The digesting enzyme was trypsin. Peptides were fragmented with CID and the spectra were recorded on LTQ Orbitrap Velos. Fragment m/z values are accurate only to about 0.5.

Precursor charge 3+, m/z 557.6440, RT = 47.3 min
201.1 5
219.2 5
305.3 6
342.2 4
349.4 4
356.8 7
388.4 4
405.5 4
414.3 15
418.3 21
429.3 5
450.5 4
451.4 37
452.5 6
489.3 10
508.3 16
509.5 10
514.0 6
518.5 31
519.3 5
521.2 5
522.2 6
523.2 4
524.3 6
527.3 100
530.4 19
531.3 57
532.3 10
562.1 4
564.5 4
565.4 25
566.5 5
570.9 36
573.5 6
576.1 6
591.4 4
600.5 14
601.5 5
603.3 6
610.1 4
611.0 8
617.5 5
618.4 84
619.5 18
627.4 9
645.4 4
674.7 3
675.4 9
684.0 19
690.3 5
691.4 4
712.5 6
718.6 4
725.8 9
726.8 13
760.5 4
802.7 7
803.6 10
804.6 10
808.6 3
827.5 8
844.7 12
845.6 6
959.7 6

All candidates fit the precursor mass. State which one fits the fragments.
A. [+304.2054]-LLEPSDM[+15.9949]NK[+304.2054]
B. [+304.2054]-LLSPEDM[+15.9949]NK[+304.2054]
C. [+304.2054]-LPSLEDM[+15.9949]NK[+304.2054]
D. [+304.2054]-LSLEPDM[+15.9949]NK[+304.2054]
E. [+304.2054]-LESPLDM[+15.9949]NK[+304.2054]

Option B. The b and y ion matches total 12 for A, 14 for B, 10 for C, 12 for D and 11 for E.

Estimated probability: 0.99
Fragment matches: y4(2+) = 414.3, b1 = 418.3, y1 = 451.4, y1 isotope = 452.5, y6-H2O(2+) = 518.5, y6(2+) = 527.3, b2 = 531.3, b2 isotope = 532.3, y2 = 565.4, y2 isotope = 566.5, y7(2+) = 570.9, b3-H2O = 600.5, b3-H2O isotope = 601.5, b3 = 618.4, b3 isotope = 619.5, y8(2+) = 627.4, y3 = 712.5, y4 = 827.5, b5 = 844.7, b5 isotope = 845.6, b6 = 959.7